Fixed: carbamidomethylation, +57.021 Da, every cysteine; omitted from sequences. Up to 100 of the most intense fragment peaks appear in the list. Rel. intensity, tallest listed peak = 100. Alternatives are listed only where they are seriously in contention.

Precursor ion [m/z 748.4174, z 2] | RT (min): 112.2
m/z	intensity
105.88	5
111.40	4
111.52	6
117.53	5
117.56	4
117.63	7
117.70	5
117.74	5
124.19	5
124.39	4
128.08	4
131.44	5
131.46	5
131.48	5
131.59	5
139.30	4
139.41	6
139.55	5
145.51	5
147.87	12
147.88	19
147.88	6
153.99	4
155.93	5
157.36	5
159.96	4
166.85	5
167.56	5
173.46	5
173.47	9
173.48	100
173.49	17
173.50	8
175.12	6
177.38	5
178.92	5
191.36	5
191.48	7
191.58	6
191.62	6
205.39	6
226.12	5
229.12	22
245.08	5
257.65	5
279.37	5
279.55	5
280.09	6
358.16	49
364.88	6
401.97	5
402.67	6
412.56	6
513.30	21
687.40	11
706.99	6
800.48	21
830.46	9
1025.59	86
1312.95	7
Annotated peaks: 1025.59 y8 | 358.16 b3 | 229.12 b2 | 800.48 y6 | 513.30 y8^2 | 687.40 y5 | 175.12 y1
Putative peptide: IDELPQLWNVLR
Chance of being right: 0.75
Could also be: LDELPQLWNVLR, 0.25
I/L variants: identical fragment masses.
Precursor neutral mass: 1494.820 Da

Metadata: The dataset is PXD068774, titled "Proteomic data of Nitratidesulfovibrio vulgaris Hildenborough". Species: Nitratidesulfovibrio vulgaris str. Hildenborough. Cell pellets freeze-thaw lysed, deoxycholate, DTT/IAA, in-solution trypsin digestion, BSA spike, C18 ziptip desalting; nanoLC C18 120-min gradient, Orbitrap Fusion positive mode, CID MS2 in ion trap, label-free. Recorded for this sample: strain: Hildenborough DSM 644; material: whole cell pellet; treatment: no sulfamethoxazole; dose: 0 µM; medium: hydrogen, acetate, sulfate; time: day 31, late stationary phase; extract: tryptic digest of crude extract. Digestion protease: trypsin. Spectra were recorded on Orbitrap Fusion using HCD fragmentation.